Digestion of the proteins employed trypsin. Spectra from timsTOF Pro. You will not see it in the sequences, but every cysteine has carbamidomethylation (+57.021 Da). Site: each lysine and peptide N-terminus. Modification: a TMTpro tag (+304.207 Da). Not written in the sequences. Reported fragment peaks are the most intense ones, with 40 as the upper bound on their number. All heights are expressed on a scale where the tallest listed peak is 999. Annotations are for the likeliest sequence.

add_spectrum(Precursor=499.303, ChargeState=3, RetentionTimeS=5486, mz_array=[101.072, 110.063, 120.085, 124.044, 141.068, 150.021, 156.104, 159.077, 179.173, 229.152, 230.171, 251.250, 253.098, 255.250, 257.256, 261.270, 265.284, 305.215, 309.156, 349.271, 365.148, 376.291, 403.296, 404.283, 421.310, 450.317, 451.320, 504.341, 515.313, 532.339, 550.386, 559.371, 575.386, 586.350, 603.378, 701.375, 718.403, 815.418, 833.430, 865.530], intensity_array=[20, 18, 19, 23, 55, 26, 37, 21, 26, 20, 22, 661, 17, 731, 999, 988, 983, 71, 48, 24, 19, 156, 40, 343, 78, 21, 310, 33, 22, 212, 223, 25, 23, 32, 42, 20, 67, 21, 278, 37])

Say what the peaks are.
- 101.072: immonium Q
- 305.215: intact tag
- 376.291: a1
- 404.283: b1
- 451.320: y1
- 504.341: a2
- 515.313: b2-NH3
- 532.339: b2
- 550.386: y2
- 575.386: a3
- 586.350: b3-NH3
- 603.378: b3
- 701.375: b4-NH3
- 718.403: b4
- 815.418: b5-H2O
- 833.430: b5

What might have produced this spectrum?
VQADDLVK (0.99)

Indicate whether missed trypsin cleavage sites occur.
Missed sites: 0.